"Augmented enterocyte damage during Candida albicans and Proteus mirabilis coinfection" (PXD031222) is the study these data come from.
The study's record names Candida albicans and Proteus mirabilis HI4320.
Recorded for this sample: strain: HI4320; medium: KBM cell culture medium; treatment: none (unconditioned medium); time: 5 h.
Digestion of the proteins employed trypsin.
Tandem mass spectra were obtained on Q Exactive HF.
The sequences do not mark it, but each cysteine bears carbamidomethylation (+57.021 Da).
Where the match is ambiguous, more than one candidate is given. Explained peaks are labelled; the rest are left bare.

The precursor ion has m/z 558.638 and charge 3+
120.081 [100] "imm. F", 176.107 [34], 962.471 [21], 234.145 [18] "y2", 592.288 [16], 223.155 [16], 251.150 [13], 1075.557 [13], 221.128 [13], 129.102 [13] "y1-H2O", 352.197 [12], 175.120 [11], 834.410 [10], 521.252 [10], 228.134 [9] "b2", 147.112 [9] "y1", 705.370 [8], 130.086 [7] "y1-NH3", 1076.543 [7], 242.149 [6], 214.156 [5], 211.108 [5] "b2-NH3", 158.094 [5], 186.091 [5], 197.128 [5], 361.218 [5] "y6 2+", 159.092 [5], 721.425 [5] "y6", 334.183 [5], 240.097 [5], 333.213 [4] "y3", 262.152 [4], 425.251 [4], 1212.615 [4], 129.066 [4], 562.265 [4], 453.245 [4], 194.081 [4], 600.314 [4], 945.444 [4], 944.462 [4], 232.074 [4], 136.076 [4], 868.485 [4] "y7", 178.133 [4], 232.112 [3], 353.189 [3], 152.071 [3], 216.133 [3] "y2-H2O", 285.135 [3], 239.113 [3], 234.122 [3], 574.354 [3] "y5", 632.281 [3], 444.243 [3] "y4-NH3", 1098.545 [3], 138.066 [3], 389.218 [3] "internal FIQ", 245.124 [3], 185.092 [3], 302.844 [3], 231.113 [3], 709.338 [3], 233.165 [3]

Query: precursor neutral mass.
In daltons, 1672.892, from (m/z − 1.00728) × 3.

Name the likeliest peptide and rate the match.
VQQLAEHFFIQVSK
Estimated probability: 99%
Not ruled out: none close
Likely interfering peptide: FTTIHIQELACVSR/3 at m/z 558.96, with y1 175.120, y2 262.152, y4 521.252, y5 592.288, b5 600.314, y6 705.370, y7 834.410, y8 962.471, y9 1075.557, y10 1212.615